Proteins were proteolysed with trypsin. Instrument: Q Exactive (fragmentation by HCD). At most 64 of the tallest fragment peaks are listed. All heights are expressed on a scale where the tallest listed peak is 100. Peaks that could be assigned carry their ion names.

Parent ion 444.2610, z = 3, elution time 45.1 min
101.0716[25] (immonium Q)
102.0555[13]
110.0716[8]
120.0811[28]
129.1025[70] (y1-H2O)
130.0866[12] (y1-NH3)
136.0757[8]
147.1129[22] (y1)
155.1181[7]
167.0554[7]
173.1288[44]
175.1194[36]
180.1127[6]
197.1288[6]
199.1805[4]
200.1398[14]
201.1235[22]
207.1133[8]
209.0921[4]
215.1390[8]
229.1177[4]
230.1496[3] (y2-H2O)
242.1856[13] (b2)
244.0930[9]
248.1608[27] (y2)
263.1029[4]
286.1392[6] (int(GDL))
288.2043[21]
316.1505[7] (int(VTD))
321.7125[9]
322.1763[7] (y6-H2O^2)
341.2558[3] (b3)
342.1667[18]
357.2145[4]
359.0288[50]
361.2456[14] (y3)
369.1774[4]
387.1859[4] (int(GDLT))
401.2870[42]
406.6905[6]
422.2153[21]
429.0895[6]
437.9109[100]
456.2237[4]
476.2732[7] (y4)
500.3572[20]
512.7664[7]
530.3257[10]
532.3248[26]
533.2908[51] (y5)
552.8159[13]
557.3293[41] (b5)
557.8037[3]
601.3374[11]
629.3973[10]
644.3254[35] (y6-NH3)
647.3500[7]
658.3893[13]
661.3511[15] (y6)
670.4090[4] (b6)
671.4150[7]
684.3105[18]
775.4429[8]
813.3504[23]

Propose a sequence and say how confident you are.
IKVTDLQGDLTK (prob. 90%)